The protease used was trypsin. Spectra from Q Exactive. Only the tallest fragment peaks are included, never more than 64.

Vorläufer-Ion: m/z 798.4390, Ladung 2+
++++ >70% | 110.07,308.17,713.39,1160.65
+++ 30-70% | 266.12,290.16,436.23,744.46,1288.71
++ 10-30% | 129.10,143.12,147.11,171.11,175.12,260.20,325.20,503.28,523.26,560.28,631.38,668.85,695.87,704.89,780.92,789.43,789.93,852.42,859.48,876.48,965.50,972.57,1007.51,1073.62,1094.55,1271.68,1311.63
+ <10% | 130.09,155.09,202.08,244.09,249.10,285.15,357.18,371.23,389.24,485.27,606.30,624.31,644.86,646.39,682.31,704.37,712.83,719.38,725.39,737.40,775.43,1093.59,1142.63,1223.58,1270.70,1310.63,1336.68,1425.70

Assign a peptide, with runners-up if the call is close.
GIHQSTIDLKNELK
Conf.: 99%

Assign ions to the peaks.
y1 (147.11); y2 (260.20); y3 (389.24); y4 (503.28); y5 (631.38); y6 (744.46); y7 (859.48); y8 (972.57); y9 (1073.62); y10 (1160.65); y11 (1288.71); y11++ (644.86); y12++ (713.39); b2 (171.11); b3 (308.17); b4 (436.23); b5 (523.26); b6 (624.31); b7 (737.40); b8 (852.42); b9 (965.50); b10 (1093.59); b12 (1336.68); b12++ (668.85); b13++ (725.39); y1-H2O (129.10); y1-NH3 (130.09); y3-H2O (371.23); y4-H2O (485.27); y10-H2O (1142.63); y11-H2O (1270.70); y11-NH3 (1271.68); b3-H2O (290.16); b6-H2O (606.30); b7-H2O (719.38); a2 (143.12); p-H2O++ (789.43); p-NH3++ (789.93); internal-NE (244.09); internal-HQ (266.12); internal-NEL (357.18); H immonium (110.07)
Likely co-fragmented peptide: GLNSESMTEETLKR (2+), giving y1 (175.12); b3 (285.15); y5 (646.39); y6 (775.43); y7 (876.48); y8 (1007.51); y9 (1094.55); y10 (1223.58); y11 (1310.63)